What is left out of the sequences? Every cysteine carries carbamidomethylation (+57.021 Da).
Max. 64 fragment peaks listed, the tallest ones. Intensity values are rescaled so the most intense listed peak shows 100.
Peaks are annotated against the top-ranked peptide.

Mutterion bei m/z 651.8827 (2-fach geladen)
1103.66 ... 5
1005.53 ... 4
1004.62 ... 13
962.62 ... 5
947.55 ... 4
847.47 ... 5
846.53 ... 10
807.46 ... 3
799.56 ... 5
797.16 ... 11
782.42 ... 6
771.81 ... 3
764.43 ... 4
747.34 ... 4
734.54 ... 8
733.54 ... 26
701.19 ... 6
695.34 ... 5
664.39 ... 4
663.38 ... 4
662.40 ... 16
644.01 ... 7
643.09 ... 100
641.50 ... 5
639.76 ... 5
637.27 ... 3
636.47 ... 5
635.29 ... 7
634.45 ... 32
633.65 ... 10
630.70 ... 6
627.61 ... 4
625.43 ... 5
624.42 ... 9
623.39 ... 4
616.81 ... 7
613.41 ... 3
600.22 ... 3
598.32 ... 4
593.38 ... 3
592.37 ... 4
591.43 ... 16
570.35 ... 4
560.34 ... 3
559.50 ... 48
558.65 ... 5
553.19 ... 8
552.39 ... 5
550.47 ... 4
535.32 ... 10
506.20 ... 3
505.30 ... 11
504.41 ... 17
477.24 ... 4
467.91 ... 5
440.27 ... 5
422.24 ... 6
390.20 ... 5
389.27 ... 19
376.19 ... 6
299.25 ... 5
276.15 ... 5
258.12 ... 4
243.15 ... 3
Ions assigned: y4 504.41 | y5 591.43 | y6 662.40 | y7 733.54 | y8 846.53 | y9 947.55 | y10 1004.62 | y11 1103.66 | b3 299.25 | b6 570.35 | b7 641.50 | b9 799.56 | y3-H2O 389.27 | b5-NH3 440.27 | b7-H2O 623.39 | b7-NH3 624.42 | b8-NH3 695.34 | b9-NH3 782.42 | a7 613.41 | prec-H2O++ 643.09 | y5 isotope 592.37 | b7-NH3 isotope 625.43 | y6 isotope 663.38 | y7 isotope 734.54 | y8 isotope 847.47 | y10 isotope 1005.53
Interpretation: QAVGTLAASPLFK
Assignment confidence: very high, 99%
Precursor error: +12.7 ppm
Cleavages seen: 8 of 12
Observed mass: 1301.751 Da

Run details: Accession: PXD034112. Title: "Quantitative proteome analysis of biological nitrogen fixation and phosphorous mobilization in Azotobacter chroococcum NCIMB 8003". Conditions of this sample: organism: Azotobacter chroococcum; strain: NCIMB 8003; material: cells. Proteins were cut into peptides with trypsin. Precursors were fragmented using CID; instrument: Orbitrap Fusion. Expect fragment mass errors of up to 0.5 m/z.